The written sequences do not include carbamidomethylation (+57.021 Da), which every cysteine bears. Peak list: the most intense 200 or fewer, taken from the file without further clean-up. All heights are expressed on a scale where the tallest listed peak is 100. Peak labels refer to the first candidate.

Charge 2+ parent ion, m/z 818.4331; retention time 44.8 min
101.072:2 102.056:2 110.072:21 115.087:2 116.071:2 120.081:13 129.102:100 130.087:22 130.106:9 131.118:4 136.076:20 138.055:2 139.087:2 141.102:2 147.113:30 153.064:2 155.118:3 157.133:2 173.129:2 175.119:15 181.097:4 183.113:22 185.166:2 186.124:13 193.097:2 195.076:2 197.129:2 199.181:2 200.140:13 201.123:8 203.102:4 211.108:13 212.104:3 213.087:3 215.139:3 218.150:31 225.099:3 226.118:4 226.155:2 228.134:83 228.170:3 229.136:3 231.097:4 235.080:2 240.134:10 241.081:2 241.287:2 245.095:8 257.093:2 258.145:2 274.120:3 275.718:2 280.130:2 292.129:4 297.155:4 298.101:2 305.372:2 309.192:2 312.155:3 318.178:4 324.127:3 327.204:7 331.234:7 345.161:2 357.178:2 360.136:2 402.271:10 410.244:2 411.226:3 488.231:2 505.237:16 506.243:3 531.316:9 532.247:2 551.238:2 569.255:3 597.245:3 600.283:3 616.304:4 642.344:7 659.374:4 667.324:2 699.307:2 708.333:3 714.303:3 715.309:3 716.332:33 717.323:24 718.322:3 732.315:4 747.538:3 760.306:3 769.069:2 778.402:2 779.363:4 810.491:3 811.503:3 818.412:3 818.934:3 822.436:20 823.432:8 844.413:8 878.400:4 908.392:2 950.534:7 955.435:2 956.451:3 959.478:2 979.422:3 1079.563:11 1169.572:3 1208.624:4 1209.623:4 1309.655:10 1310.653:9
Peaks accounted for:
* 101.072 = imm(Q)
* 102.056 = imm(E)
* 129.102 = y1-H2O
* 130.087 = y1-NH3
* 130.106 = y1-H2O isotope
* 136.076 = imm(Y)
* 147.113 = y1
* 200.140 = a2
* 201.123 = y2-NH3
* 203.102 = int TE-CO
* 211.108 = b2-NH3
* 213.087 = int TE-H2O
* 218.150 = y2
* 228.134 = b2
* 229.136 = b2 isotope
* 231.097 = int TE
* 240.134 = int EK-H2O
* 258.145 = int EK
* 292.129 = int YQ
* 309.192 = b3-H2O
* 327.204 = b3
* 331.234 = y3
* 402.271 = y4
* 410.244 = b4-H2O
* 411.226 = b4-NH3
* 531.316 = y5
* 642.344 = y6-NH3
* 659.374 = y6
* 822.436 = y7
* 950.534 = y8
* 959.478 = b8-H2O
* 1079.563 = y9
* 1208.624 = y10
* 1209.623 = y10 isotope
* 1309.655 = y11
* 1310.653 = y11 isotope
Putative peptide: LNVTEEKYQEALAK [0.99]
PTMs: none; Formula: C72H118N18O25; Monoisotopic mass: 1634.8516 Da; Precursor mass error: +0.1 ppm; Taxon: Homo sapiens; Measured neutral mass: 1634.852 Da

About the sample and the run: The analysed material came from Homo sapiens. Cells stimulated with interleukin 1-beta, fractionated into cytoplasmic protein fraction, digested for bottom-up proteomics; data-dependent acquisition on a Q Exactive orbitrap, MaxQuant label-free quantification. Experimental condition: material: primary fibroblasts; treatment: interleukin 1-beta; extract: cytoplasmic fraction; method: Q Exactive, data-dependent, label-free. Fragmented using HCD.